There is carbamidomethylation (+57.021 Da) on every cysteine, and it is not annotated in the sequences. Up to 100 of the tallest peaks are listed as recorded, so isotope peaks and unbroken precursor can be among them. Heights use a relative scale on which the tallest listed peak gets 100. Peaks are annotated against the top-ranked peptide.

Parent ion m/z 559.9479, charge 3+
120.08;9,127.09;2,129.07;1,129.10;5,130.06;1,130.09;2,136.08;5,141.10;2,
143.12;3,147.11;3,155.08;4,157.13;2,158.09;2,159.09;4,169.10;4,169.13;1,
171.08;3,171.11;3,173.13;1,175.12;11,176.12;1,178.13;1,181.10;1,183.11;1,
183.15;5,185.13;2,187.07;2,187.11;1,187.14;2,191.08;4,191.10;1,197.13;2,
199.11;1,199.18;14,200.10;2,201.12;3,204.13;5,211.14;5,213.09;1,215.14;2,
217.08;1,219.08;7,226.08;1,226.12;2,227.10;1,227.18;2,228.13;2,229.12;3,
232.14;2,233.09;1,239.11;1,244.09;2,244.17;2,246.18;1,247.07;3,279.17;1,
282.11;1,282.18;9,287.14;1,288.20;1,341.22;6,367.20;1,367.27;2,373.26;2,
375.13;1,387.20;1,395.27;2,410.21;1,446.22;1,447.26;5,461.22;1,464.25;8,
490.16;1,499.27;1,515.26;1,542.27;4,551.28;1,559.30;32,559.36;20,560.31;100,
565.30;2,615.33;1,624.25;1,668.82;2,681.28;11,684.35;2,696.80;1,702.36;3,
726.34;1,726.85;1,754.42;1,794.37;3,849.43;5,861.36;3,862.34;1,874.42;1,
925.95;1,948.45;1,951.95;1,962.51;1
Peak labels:
147.11 y1
204.13 y2
367.20 y3
464.25 y4
565.30 y5
702.36 y6
849.43 y7
962.51 y8
668.82 y11^2
446.22 y11^3
726.34 y12^2
227.18 b2
129.10 y1-H2O
130.09 y1-NH3
187.11 y2-NH3
684.35 y6-H2O
199.18 a2
490.16 internal-DMEN
499.27 internal-LFHT
120.08 imm(F)
136.08 imm(Y)
726.85 y12^2 isotope
Likeliest peptide: LLDMENLFHTPYGK
Confidence: 0.99
Competing matches: none
Modified residues: none
Precursor error: -0.8 ppm
Share of listed intensity explained: 19%
Species: Streptomyces rimosus
Residues whose order the peaks leave open: M4-N6

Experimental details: The analysed material came from Streptomyces rimosus subsp. rimosus. Recorded for this sample: material: cells. The protein sample was treated with trypsin for digestion. The peptides were measured on Q Exactive HF. The software merged each recognised isotope cluster into one peak at charge 1.